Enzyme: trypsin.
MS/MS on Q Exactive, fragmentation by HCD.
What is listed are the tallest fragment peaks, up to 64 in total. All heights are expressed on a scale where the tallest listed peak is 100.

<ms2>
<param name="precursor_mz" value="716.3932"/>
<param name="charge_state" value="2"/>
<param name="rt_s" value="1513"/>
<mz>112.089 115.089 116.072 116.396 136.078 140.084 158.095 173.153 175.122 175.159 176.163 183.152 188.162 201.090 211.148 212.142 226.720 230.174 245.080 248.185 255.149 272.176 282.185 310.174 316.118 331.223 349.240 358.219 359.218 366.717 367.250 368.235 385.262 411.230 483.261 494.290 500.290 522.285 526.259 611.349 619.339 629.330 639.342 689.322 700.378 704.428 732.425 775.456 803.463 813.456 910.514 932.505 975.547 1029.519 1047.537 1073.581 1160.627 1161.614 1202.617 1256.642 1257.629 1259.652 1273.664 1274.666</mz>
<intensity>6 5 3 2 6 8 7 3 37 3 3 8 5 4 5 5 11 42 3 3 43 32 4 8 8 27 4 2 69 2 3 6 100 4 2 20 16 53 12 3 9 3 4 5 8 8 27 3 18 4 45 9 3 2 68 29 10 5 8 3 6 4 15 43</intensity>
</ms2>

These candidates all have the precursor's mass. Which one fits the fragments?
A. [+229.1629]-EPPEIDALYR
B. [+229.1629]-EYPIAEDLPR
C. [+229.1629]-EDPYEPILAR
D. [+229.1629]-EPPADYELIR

Option B.

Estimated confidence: 0.99
Ion assignments: 175.122 -> y1 +R; 272.176 -> y2 +P; 385.262 -> y3 +L; 500.290 -> y4 +D; 629.330 -> y5 +E; 700.378 -> y6 +A; 813.456 -> y7 +I; 910.514 -> y8 +P; 1073.581 -> y9 +Y; 359.218 -> b1 +[+229.1629]-E; 522.285 -> b2 +Y; 619.339 -> b3 +P; 732.425 -> b4 +I; 803.463 -> b5 +A; 932.505 -> b6 +E; 1047.537 -> b7 +D; 1160.627 -> b8 +L; 158.095 -> y1-17; 255.149 -> y2-17; 367.250 -> y3-18; 368.235 -> y3-17; 483.261 -> y4-17; 1029.519 -> b7-18; 331.223 -> a1; 494.290 -> a2; 704.428 -> a4; 183.152 -> int. PI-28; 201.090 -> int. AE; 211.148 -> int. PI; 245.080 -> int. ED; 282.185 -> int. PIA; 316.118 -> int. AED; 411.230 -> int. PIAE; 526.259 -> int. PIAED; 639.342 -> int. PIAEDL; 112.089 -> imm R-17; 136.078 -> imm Y; 230.174 -> whole tag; 1161.614 -> b8 M+1